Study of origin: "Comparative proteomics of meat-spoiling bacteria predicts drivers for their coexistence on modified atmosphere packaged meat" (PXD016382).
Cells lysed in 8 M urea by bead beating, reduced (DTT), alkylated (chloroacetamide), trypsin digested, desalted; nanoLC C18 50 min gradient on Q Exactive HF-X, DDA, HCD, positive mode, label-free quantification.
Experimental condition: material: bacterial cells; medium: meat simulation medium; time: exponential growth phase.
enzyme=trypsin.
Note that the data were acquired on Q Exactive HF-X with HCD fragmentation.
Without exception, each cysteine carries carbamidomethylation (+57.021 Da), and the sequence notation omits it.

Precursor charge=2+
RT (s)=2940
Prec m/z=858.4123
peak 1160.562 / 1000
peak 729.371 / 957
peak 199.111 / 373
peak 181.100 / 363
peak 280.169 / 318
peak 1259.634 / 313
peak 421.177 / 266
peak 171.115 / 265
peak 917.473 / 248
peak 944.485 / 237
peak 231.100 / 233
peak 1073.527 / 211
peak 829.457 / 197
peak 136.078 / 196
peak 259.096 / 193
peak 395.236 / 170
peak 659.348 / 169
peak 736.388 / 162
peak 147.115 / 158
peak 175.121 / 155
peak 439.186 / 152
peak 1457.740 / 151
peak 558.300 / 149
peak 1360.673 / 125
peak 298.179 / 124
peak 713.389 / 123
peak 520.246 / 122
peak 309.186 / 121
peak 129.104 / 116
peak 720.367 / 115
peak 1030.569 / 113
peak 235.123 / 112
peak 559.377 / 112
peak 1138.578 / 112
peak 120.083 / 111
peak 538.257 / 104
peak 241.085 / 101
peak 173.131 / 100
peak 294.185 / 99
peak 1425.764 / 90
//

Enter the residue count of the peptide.
Its length is 15 residues.

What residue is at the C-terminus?
Lysine, i.e. K.

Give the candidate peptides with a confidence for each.
1. EEPTVSEDGLTYTFK: firm, 99%

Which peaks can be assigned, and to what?
* 120.08 = immonium F
* 129.10 = y_1-H2O
* 136.08 = immonium Y
* 147.12 = y_1
* 171.12 = int(GL)
* 181.10 = int(PT-H2O)
* 199.11 = int(PT)
* 231.10 = a_2
* 241.09 = b_2-H2O
* 259.10 = b_2
* 280.17 = int(PTV-H2O)
* 294.19 = y_2
* 298.18 = int(PTV)
* 395.24 = y_3
* 439.19 = b_4-H2O
* 538.26 = b_5-H2O
* 558.30 = y_4
* 659.35 = y_5
* 720.37 = y_13-H2O++
* 729.37 = y_13++
* 829.46 = y_7
* 944.49 = y_8
* 1073.53 = y_9
* 1160.56 = y_10
* 1259.63 = y_11
* 1360.67 = y_12
* 1457.74 = y_13

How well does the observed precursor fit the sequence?
The theoretical m/z is 858.4042, which gives an error of +9.5 ppm.

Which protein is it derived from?
Peptide ABC transporter substrate-binding protein (RAK27_15790, A0AAW9JWV7, Carnobacterium maltaromaticum), residues 98 to 112.

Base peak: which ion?
Ion: y_10. m/z: 1160.562. Corresponds to the last 10 residues (SEDGLTYTFK), charge 1+.